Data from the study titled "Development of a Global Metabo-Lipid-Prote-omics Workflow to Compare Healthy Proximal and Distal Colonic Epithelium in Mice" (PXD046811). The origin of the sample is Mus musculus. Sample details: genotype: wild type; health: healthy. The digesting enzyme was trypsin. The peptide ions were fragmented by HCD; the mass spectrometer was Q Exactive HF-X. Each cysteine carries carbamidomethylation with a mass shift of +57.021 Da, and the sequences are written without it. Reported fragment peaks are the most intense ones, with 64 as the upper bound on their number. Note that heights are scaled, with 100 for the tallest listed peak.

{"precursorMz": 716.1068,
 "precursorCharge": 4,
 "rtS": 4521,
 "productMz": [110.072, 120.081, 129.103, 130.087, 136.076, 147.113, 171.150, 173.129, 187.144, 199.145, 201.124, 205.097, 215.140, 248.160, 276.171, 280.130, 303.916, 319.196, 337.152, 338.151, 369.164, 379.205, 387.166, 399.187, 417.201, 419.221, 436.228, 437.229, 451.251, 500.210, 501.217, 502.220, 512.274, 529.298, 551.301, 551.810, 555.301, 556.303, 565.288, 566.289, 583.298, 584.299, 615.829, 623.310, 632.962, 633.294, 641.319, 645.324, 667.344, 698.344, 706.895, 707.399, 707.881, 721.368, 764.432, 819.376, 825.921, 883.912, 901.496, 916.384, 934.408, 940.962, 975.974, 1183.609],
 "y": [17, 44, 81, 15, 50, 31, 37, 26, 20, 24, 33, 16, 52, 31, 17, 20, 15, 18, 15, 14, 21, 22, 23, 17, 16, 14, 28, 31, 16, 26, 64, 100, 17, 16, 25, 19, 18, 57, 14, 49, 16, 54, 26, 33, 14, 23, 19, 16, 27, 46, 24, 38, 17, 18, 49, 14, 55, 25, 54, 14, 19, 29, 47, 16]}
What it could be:
  FKPAYNPYTEPSMEVFSYHQGLKK (0.90)
Chemical formula: C134H193N31O37S; Matched intensity: 20%; Bonds covered: 5 of 23; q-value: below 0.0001; Taxon: Mus musculus
Annotated peaks: imm(H) at 110.072 | imm(F) at 120.081 | y1-H2O+ at 129.103 | y1-NH3+ at 130.087 | imm(Y) at 136.076 | y1+ at 147.113 | b2+ at 276.171 | b6+ at 721.368 | b14-H2O++ at 819.376 | y14++ at 825.921 | y16++ at 940.962